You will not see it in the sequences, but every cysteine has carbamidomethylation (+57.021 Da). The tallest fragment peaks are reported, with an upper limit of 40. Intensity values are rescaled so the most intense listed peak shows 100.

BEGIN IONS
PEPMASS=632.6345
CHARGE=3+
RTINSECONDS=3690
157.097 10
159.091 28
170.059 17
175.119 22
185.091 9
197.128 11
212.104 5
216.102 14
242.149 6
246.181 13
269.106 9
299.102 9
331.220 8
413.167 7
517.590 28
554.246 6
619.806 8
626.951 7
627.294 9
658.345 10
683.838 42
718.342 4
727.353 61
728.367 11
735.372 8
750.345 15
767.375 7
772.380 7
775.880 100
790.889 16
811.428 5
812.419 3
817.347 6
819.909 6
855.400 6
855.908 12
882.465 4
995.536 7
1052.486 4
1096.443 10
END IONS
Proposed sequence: WEDVSDRVHNPEGEVK
Probability: 0.90
Other candidates: n/a
Modified residues: none
Precursor mass error: +0.4 ppm
Bonds covered: 6 of 15
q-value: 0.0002
Organism: Ruegeria pomeroyi
Residues the ladder does not order: D3-V4, S5-H9, P11-E14, V15-K16
Fragment ions: {"y2": 246.181, "y6": 658.345, "y7": 772.380, "y12^2": 683.838, "y14^2": 790.889, "y15^2": 855.400, "b9-NH3^2": 554.246, "b14-NH3^2": 817.347, "precursor-NH3^3": 626.951, "PEGE internal": 413.167, "imm(W)": 159.091, "y15^2 13C": 855.908}

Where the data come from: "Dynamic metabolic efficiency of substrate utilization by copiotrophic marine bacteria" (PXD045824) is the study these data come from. Organisms in this study: Alteromonas macleodii and Ruegeria pomeroyi DSS-3. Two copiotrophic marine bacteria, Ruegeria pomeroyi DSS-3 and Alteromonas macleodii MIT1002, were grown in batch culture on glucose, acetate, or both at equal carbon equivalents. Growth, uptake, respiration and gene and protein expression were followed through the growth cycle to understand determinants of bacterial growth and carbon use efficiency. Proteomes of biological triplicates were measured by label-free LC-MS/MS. Experimental condition: strain: DSS-3; material: cells; medium: acetate. For digestion, trypsin was used. These spectra were measured on Orbitrap Fusion.